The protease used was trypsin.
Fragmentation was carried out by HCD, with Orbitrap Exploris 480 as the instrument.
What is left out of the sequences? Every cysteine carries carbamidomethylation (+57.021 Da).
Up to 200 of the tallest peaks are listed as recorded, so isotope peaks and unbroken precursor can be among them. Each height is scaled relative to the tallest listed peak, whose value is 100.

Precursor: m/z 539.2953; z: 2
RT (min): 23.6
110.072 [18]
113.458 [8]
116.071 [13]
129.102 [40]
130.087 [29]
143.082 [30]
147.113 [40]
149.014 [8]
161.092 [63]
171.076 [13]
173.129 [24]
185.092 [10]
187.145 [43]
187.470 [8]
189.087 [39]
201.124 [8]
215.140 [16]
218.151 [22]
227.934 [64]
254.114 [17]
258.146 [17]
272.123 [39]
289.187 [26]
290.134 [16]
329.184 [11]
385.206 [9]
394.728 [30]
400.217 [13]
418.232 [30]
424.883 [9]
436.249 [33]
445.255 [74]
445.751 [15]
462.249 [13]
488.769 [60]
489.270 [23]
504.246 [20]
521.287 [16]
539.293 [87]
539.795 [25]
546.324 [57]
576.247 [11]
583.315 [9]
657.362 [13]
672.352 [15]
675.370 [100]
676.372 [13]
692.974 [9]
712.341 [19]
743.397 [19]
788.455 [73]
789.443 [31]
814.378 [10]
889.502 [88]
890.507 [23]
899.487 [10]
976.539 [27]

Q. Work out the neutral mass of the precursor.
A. From (m/z − 1.00728) × 2 we get 1076.576 Da.

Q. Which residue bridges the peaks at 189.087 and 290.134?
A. For a gap of 101.047, the match is threonine (T), with residue mass 101.048.

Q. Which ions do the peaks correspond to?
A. y1 (147.113), y2 (218.151), y3 (289.187), y4 (418.232), y5 (546.324), y6 (675.370), y7 (788.455), y7++ (394.728), y8 (889.502), y8++ (445.255), y9 (976.539), y9++ (488.769), b2 (189.087), b3 (290.134), y1-H2O (129.102), y1-NH3 (130.087), y2-NH3 (201.124), y4-H2O (400.217), y6-H2O (657.362), y6-H2O++ (329.184), y8-H2O++ (436.249), b2-H2O (171.076), b3-H2O (272.123), b4-H2O (385.206), a2 (161.092), prec++ (539.293), int AA (143.082), int TL-CO (187.145), int TL (215.140), int EK (258.146), y9++ 13C (489.270), prec++ 13C (539.795), y6 13C (676.372), y8 13C (890.507)

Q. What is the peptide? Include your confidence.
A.
#1 TSTLEKEAAK - 0.99

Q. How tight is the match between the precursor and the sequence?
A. The error is +4.4 ppm relative to the theoretical m/z of 539.2930.

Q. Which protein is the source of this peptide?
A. Peroxisomal bifunctional enzyme (EHHADH, A0A0P6JVW9, Heterocephalus glaber), residues 341 to 350 (not unique: other genes encoding it, 1).

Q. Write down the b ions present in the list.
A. b2 and b3.